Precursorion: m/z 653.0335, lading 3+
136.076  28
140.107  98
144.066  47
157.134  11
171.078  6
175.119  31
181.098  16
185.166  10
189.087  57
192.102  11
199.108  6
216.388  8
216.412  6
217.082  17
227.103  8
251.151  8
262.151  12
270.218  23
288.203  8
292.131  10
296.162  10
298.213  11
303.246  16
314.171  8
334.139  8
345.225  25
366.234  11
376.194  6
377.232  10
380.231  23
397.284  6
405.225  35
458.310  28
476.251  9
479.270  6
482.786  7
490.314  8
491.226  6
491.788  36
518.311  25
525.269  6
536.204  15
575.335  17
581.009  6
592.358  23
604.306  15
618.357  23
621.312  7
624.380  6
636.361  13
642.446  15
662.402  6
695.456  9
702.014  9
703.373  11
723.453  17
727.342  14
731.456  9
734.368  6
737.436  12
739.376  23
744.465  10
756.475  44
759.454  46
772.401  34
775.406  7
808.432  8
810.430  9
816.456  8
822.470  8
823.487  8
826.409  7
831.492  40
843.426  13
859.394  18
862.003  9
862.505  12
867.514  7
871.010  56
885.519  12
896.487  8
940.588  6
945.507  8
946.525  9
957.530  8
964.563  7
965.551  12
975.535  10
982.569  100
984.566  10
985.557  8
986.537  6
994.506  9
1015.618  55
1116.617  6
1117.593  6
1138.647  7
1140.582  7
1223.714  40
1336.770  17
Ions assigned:
m/z 175.119: y1 +R
m/z 288.203: y2 +L
m/z 345.225: y3 +G
m/z 458.310: y4 +L
m/z 756.475: y6 +NK(prop)
m/z 885.519: y7 +E
m/z 982.569: y8 +P
m/z 491.788: y8^2
m/z 1223.714: y10 +GK(prop)
m/z 737.436: y12^2 +HI
m/z 871.010: y15^2 +PGL
m/z 581.009: y15^3
m/z 217.082: b2 +DT
m/z 975.535: b9
m/z 867.514: y7-H2O
m/z 964.563: y8-H2O
m/z 965.551: y8-NH3
m/z 482.786: y8-H2O^2
m/z 575.335: y9-NH3^2
m/z 862.003: y15-H2O^2
m/z 862.505: y15-NH3^2
m/z 957.530: b9-H2O
m/z 479.270: b9-H2O^2
m/z 189.087: a2
m/z 405.225: internal PGLH
m/z 518.311: internal PGLHI
m/z 525.269: internal K(prop)PEN
Rank 1: DTPGLHIGK(prop)PENK(prop)LGLR
Chance of being right: 90%
Mods: propionylation on K9 and propionylation on K13
Molecular formula: C87H145N25O26
Precursor mass error: -0.3 ppm
Share of listed intensity explained: 38%
Backbone bonds with an ion: 10 of 16
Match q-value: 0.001
Taxon: Homo sapiens
Residues whose order the peaks leave open: D1-T2, P3-L5, H6-I7, G8-K9, N12-K13

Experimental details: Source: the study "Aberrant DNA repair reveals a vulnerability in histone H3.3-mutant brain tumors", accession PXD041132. Sample: Homo sapiens. Conditions of this sample: strain: U2OS; material: cells (histone gel bands from total extract). Cleavage enzyme: trypsin. The measurements used Q Exactive HF as the mass spectrometer and HCD for fragmentation.